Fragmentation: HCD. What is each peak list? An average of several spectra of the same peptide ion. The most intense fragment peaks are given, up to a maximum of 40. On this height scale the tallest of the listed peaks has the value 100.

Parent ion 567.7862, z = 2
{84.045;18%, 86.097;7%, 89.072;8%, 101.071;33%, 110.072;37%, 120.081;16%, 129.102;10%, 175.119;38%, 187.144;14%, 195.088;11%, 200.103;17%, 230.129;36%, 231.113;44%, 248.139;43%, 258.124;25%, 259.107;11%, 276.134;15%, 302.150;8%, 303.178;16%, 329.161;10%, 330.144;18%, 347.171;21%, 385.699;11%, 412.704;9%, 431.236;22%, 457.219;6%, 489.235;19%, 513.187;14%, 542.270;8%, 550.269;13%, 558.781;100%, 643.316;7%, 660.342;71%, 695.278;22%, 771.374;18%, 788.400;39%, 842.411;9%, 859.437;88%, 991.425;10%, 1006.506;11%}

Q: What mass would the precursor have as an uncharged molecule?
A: Neutral mass: 1133.558 Da; formula: (m/z − 1.00728) × 2.

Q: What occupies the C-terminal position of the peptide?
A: R = arginine.

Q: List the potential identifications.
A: QFAQTQQQR - 99%

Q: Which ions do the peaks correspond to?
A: 558.781 precursor-H2O++; 859.437 y7; 660.342 y5; 248.139 a2; 788.400 y6; 175.119 y1; 101.071 a1; 258.124 b2-H2O; 431.236 y3; 347.171 b3; 84.045 imm(Q-NH3); 771.374 y6-NH3; 330.144 b3-NH3; 200.103 AQ internal; 120.081 imm(F); 303.178 y2; 276.134 b2; 259.107 b2-NH3; 385.699 y6-H2O++; 1006.506 y8; 329.161 b3-H2O; 842.411 y7-NH3; 542.270 y4-NH3; 643.316 y5-NH3; 457.219 b4-H2O

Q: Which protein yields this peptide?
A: DNA translocase FtsK (ftsK, P46889), residues 654 to 662.

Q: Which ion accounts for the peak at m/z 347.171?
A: m/z 347.171 is b3: the first 3 residues (QFA), charge 1+.